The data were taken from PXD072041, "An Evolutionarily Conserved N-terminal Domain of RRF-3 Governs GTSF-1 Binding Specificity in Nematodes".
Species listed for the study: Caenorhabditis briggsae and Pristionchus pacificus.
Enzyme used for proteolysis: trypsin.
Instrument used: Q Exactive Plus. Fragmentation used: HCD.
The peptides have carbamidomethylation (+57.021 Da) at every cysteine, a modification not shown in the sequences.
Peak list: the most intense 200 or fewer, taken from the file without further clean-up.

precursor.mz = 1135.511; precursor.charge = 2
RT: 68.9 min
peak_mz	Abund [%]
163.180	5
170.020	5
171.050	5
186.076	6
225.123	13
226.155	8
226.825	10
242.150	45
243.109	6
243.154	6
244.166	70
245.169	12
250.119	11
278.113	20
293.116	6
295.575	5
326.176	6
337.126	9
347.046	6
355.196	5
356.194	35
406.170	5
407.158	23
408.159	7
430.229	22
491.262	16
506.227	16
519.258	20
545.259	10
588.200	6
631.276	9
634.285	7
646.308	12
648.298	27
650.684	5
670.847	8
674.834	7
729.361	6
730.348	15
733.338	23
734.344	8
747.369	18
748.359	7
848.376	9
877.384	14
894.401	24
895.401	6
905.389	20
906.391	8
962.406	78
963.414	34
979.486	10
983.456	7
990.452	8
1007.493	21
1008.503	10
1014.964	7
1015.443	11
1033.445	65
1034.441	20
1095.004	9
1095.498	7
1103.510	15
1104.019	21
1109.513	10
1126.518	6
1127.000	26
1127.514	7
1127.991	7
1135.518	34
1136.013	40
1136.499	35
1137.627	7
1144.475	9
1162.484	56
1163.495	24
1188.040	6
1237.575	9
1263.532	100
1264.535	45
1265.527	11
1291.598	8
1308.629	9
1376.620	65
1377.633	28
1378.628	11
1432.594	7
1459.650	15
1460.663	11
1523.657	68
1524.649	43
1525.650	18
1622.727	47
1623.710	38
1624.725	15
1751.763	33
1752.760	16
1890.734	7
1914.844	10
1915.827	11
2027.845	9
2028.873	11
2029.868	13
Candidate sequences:
- LQNYEVM(ox)LTEAGGDSTDGEPK (99%)
Modifications: oxidation on M7
Theoretical neutral mass: 2269.0056 Da
Share of listed intensity explained: 84%
Backbone bonds with an ion: 17 of 20
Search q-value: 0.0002
Source protein: Fibronectin type-III domain-containing protein (WBGene00107389, A0A8R1UDF7)
Position in protein: 261-281
Neutral mass: 2269.007 Da
Order not fixed by the main ion series: L1-Q2, G18-E19, P20-K21
Marked peaks: y13 = 1263.532, y10 = 962.406, y2 = 244.166, y15 = 1523.657, y11 = 1033.445, y14 = 1376.620, y12 = 1162.484, y16 = 1622.727, y13 M+1 = 1264.535, b2 = 242.150, y15 M+1 = 1524.649, parent²⁺ M+1 = 1136.013, b3 = 356.194, y10 M+1 = 963.414, parent²⁺ = 1135.518, y17 = 1751.763, y14 M+1 = 1377.633, b5 = 648.298, parent-NH3²⁺ = 1127.000, b7 = 894.401, y12 M+1 = 1163.495, int. NYE = 407.158, y7 = 733.338, y4 = 430.229, parent-CH4SO²⁺ M+1 = 1104.019, b8 = 1007.493, int. NY = 278.113, b4 = 519.258, y9 = 905.389, y11 M+1 = 1034.441, b6 = 747.369, y15 M+2 = 1525.650, int. NYEV = 506.227, a4 = 491.262, y17 M+1 = 1752.760, parent-CH4SO²⁺ = 1103.510, y15-CH4SO = 1459.650, b6-NH3 = 730.348, b7-NH3 = 877.384, b2-NH3 = 225.123, y19 M+1 = 2029.868, y2 M+1 = 245.169, y6 = 646.308, y14 M+2 = 1378.628, y15-CH4SO M+1 = 1460.663, y19 = 2028.873, y11-H2O = 1015.443, int. NY-CO = 250.119, y5 = 545.259, y18 = 1914.844, b8 M+1 = 1008.503, b10 = 1237.575, y8 = 848.376, b5-NH3 = 631.276, b11 = 1308.629, y12-H2O = 1144.475, y2-H2O = 226.155, y7 M+1 = 734.344, y9 M+1 = 906.391, b11-NH3 = 1291.598, b8-NH3 = 990.452, int. NYE M+1 = 408.159, b7 M+1 = 895.401, parent-H2O²⁺ = 1126.518, b6-H2O = 729.361, int. YE = 293.116, int. QN = 243.109, b2 M+1 = 243.154, int. QNY = 406.170, y3-H2O = 355.196